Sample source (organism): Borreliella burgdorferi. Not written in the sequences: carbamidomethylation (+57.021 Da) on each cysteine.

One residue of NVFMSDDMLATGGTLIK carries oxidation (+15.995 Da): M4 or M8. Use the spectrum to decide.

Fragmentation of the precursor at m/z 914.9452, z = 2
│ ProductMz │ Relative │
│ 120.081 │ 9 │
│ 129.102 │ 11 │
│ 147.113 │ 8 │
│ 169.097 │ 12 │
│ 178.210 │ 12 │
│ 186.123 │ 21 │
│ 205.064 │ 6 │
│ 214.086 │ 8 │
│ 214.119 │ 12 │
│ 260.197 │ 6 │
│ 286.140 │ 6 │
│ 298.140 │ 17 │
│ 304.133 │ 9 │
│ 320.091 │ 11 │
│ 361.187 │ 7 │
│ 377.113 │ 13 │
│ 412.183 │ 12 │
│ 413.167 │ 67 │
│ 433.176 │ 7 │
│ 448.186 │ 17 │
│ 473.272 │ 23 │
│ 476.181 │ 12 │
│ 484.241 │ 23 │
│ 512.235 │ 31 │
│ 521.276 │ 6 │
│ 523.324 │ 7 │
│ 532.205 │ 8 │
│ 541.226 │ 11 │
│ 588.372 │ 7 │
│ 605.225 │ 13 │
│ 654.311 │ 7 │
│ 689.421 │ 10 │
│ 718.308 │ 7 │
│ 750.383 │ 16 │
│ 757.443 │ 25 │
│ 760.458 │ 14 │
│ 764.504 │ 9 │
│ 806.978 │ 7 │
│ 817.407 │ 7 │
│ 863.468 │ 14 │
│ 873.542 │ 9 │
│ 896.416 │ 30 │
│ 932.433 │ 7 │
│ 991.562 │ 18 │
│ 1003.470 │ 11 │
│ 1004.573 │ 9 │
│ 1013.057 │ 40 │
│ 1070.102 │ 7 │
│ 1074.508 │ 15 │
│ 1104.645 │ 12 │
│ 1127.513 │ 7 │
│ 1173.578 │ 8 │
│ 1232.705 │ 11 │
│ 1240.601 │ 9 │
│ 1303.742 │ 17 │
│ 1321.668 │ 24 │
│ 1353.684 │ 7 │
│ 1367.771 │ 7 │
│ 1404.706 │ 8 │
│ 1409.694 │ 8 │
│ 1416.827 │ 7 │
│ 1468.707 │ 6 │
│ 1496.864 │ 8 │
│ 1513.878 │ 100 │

Site assignment: M4 (NVFM[+15.9949]SDDMLATGGTLIK). Judged by y10 at 1004.573 and y13 at 1321.668, the fit is to M4 and not to M8.

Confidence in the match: 0.99
Peak annotations: {"1321.67": "y13", "186.12": "a2", "760.46": "y8", "214.12": "b2", "129.10": "y1-H2O", "689.42": "y7", "1004.57": "y10", "873.54": "y9", "120.08": "imm F", "147.11": "y1", "1404.71": "y14-CH4SO", "361.19": "b3", "588.37": "y6", "260.20": "y2", "1468.71": "y14"}